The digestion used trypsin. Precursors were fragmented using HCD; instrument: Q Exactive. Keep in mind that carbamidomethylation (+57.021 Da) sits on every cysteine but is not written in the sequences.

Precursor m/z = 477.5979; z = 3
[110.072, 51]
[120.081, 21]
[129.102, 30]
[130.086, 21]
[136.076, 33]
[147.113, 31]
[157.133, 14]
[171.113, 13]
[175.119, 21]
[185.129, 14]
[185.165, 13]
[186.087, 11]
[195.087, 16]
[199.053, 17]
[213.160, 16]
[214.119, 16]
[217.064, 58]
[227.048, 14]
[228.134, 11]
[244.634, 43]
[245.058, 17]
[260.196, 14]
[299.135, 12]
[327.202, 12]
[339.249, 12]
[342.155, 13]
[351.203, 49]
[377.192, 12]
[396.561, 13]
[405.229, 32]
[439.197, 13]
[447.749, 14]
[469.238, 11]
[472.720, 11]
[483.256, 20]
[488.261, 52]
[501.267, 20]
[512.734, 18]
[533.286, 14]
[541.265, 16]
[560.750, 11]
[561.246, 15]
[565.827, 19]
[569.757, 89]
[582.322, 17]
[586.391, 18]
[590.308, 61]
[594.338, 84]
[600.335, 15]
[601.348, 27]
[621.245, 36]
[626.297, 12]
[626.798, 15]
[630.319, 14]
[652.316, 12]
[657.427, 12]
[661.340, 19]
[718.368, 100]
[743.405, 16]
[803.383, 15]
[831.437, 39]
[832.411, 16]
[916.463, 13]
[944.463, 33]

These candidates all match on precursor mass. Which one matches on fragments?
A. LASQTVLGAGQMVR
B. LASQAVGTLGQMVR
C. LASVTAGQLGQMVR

A - LASQTVLGAGQMVR. Totals of matched b and y ions: 9 for A, 5 for B and 7 for C.

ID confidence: almost certain, 99%
Peak identities: 157.13 (a2) | 175.12 (y1) | 185.13 (b2) | 186.09 (internal GAG) | 405.23 (y3) | 483.26 (b5-H2O) | 501.27 (b5) | 533.29 (y4) | 582.32 (b6-H2O) | 590.31 (y5) | 600.34 (b6) | 661.34 (y6) | 718.37 (y7)